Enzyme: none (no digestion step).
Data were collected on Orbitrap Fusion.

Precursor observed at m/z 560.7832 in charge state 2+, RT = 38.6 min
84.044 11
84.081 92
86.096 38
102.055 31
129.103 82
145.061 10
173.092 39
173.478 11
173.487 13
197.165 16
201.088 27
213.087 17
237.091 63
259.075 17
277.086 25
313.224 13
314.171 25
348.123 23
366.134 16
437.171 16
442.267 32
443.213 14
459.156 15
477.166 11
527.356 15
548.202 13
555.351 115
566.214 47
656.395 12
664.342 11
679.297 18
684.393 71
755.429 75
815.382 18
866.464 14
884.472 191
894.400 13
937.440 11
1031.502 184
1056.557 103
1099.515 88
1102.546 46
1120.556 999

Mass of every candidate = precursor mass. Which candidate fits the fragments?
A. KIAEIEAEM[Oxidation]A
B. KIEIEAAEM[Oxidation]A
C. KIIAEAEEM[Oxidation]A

A, i.e. KIAEIEAEM[Oxidation]A.

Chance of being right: 0.99
Ion assignments:
1120.56 → parent
884.47 → b8
1031.50 → b9
555.35 → b5
84.08 → immonium K-NH3
755.43 → b7
684.39 → b6
237.09 → y2
566.21 → y5
173.09 → y2-CH4SO
86.10 → immonium L/I
442.27 → b4
102.06 → immonium E
314.17 → int. IAE
348.12 → y3-H2O
815.38 → y8-CH4SO
679.30 → y6
366.13 → y3
437.17 → y4
527.36 → a5
866.46 → b8-H2O
443.21 → int. AEIE
313.22 → b3
548.20 → y5-H2O
656.40 → a6
477.17 → int. EAEM[Oxidation]
84.04 → immonium E-H2O